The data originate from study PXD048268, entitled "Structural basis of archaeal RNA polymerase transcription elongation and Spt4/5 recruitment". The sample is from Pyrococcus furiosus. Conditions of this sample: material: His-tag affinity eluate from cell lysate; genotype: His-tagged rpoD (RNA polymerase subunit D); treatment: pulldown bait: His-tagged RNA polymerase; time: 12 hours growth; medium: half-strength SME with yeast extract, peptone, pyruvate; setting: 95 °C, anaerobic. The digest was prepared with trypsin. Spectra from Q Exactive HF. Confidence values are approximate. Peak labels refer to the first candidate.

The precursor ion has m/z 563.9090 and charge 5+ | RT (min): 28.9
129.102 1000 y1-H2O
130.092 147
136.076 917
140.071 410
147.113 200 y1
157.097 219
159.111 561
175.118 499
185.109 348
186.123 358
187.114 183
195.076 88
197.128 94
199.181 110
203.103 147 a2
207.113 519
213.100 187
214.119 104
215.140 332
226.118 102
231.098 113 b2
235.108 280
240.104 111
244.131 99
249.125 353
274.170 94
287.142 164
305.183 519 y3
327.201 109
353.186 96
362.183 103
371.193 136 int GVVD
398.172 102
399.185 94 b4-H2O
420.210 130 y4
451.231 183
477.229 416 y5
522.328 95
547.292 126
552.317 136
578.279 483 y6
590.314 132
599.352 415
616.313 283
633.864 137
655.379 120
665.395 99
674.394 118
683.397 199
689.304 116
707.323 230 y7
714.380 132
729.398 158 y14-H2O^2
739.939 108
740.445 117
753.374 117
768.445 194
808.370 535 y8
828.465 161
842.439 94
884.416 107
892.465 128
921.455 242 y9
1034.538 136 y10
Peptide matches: {"ETSVAVRPSEKGVVDKVIITETGDGTK": "90%"}
Modified residues: none
Elemental formula: C120H207N33O44
Precursor error: +4.0 ppm
Share of listed intensity explained: 31%
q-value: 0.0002
Protein's organism: Pyrococcus furiosus
Neutral mass: 2814.509 Da
Residues the ladder does not order: E1-T2, S3-V17, G25-T26